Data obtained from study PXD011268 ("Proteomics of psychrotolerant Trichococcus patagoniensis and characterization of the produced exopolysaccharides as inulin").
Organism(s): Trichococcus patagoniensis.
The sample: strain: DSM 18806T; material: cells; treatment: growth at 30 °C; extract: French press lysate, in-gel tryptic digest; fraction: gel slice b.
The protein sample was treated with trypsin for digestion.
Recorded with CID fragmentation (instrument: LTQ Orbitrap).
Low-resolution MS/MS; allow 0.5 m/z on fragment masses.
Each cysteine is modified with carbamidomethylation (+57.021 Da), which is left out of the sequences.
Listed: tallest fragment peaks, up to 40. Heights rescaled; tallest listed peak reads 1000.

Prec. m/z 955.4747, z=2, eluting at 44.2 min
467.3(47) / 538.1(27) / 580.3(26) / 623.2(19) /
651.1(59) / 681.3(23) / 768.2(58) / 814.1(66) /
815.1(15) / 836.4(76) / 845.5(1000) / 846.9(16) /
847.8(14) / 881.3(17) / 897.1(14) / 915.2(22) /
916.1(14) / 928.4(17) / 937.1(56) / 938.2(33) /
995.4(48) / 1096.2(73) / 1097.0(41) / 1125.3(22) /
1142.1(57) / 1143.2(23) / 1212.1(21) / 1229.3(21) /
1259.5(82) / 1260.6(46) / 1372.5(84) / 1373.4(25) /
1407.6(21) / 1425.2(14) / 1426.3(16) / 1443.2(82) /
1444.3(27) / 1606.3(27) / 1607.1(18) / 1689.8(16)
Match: GYPGYLYTNLSTLYER
Reliability: almost certain, 99%
Calculated monoisotopic mass: 1908.9258 Da
Error: +4.7 ppm
Bond coverage: 10 of 15
Organism: Trichococcus patagoniensis
Residues the ladder does not order: G1-Y2, P3-Y5, Y14-R16
Matched peaks: y3 467.3 | y4 580.3 | y5 681.3 | y6 768.2 | y7 881.3 | y8 995.4 | y10 1259.5 | y11 1372.5 | y14++ 845.5 | b5 538.1 | b6 651.1 | b7 814.1 | b8 915.2 | b11 1229.3 | y14-H2O++ 836.4 | b10-NH3 1125.3 | b7 isotope 815.1 | b8 isotope 916.1 | y10 isotope 1260.6 | y11 isotope 1373.4